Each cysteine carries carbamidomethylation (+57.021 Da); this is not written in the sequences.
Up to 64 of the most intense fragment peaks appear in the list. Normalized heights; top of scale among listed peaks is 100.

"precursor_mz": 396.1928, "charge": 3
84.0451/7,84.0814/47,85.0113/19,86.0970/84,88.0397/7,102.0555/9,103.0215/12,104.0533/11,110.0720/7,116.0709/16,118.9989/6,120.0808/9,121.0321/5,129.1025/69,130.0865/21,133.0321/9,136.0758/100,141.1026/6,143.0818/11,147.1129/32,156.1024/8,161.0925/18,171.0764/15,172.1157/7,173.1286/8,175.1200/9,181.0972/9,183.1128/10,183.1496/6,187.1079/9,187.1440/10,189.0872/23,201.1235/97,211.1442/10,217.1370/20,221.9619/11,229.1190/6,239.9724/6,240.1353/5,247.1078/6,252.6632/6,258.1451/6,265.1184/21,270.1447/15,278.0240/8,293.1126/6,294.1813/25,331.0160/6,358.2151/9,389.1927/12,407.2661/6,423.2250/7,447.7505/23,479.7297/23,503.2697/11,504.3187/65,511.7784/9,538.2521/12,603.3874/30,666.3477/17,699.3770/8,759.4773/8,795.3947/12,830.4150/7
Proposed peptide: DIYEKDFEK
Assignment confidence: 0.99
Mods: none; Monoisotopic mass: 1185.5554 Da; Error: +1.0 ppm; Matched intensity: 51%; Protein's organism: Staphylococcus aureus; Neutral mass: 1185.557 Da; Residues whose order the peaks leave open: D1-I2, F7-E8
What each peak is:
mz,ion
136.0758,Y immonium
201.1235,a2
86.0970,L/I immonium
129.1025,y1-H2O
84.0814,K-NH3 immonium
147.1129,y1
479.7297,y7²⁺
130.0865,y1-NH3
666.3477,y5
389.1927,y6-H2O²⁺
795.3947,y6
538.2521,y4
120.0808,F immonium
102.0555,E immonium
423.2250,y3
88.0397,a1
84.0451,E-H2O immonium
258.1451,y2-H2O
229.1190,b2

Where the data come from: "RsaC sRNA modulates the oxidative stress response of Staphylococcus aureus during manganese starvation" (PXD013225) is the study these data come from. Sample origin: Staphylococcus aureus. Sample conditions: material: cytoplasmic proteins; method: label-free nanoLC-MS/MS. enzyme=trypsin.